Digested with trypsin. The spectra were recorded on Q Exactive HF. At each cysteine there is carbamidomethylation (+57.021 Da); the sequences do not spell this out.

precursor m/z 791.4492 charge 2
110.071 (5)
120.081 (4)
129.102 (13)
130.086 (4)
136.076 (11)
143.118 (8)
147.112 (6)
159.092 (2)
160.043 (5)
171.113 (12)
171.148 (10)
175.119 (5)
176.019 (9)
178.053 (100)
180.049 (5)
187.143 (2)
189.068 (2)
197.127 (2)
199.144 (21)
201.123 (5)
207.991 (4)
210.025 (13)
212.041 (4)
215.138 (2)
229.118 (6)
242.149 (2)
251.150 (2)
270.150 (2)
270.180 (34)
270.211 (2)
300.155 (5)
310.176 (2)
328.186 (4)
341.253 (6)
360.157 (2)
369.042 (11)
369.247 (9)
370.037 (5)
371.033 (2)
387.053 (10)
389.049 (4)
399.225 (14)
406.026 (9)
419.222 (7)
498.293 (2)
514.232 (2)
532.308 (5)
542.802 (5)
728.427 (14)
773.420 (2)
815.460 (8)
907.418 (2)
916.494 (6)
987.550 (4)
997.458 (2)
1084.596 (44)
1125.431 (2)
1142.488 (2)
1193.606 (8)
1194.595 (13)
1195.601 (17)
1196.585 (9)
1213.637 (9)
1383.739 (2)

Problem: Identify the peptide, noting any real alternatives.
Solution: {"VVAVEPATSPVLSQGK": "confident, 99%"}

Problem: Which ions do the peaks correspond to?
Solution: {"y11": 1084.60, "b3": 270.18, "b2": 199.14, "y7": 728.43, "y8-H2O(2+)": 399.23, "y1-H2O": 129.10, "a2": 171.15, "y12": 1213.64, "b4": 369.25, "y8": 815.46, "y4": 419.22, "a4": 341.25, "y1": 147.11, "int. AVE": 300.16, "y11(2+)": 542.80, "y5": 532.31, "y1-NH3": 130.09, "y10": 987.55, "y14": 1383.74, "b5": 498.29}

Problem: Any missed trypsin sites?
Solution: There are none.

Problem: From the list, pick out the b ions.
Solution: b2, b3, b4 and b5.

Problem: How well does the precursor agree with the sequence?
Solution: Using the theoretical m/z of 791.4460, one obtains an error of +4.1 ppm.

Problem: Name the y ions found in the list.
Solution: y1, y4, y5, y7, y8, y10, y11, y12 and y14.